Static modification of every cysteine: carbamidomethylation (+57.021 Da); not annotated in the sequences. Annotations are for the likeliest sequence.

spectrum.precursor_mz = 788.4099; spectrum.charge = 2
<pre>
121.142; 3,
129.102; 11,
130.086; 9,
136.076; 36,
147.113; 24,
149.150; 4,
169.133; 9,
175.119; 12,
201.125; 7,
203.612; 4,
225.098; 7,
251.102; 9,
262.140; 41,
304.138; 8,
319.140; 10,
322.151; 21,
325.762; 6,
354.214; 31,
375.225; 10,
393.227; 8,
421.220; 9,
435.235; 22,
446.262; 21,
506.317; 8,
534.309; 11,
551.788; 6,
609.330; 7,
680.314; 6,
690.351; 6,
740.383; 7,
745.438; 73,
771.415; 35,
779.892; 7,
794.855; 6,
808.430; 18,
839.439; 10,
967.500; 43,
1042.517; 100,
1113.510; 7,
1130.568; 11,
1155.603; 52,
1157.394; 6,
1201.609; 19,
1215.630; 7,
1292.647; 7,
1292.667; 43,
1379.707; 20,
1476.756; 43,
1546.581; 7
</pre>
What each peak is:
147.113  y1
262.140  y2
375.225  y3
446.262  y4
609.330  y5
808.430  y7
1042.517  y9
1155.603  y10
1292.667  y11
1379.707  y12
690.351  y12++
1476.756  y13
421.220  b4
534.309  b5
839.439  b8
967.500  b9
1130.568  b10
1201.609  b11
129.102  y1-H2O
130.086  y1-NH3
169.133  a2
393.227  a4
779.892  prec-NH3++
201.125  int(LS)
225.098  int(SH)
322.151  int(PSH)
435.235  int(PSHL)
136.076  Y immonium
Likeliest peptide: VPSHLSFAQYAIDK
ID confidence: high
Modifications: none; Elemental formula: C73H110N18O21; Calculated mass: 1574.8093 Da; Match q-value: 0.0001; Precursor neutral mass: 1574.805 Da; Order not shown by the fragments: S6-F7

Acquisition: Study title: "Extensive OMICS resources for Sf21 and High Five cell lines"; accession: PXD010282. The study covers Spodoptera frugiperda and Trichoplusia ni. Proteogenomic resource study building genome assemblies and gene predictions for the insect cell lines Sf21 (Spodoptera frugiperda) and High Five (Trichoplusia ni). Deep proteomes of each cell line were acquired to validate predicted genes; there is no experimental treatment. Sample details: strain: High Five; material: cells; extract: tryptic peptides, high pH reversed-phase prefractionated; method: MaxQuant Andromeda peak list, HCD FTMS. Digest: trypsin. Multiply charged fragments may be listed at their singly charged m/z, since the data were charge-deconvoluted.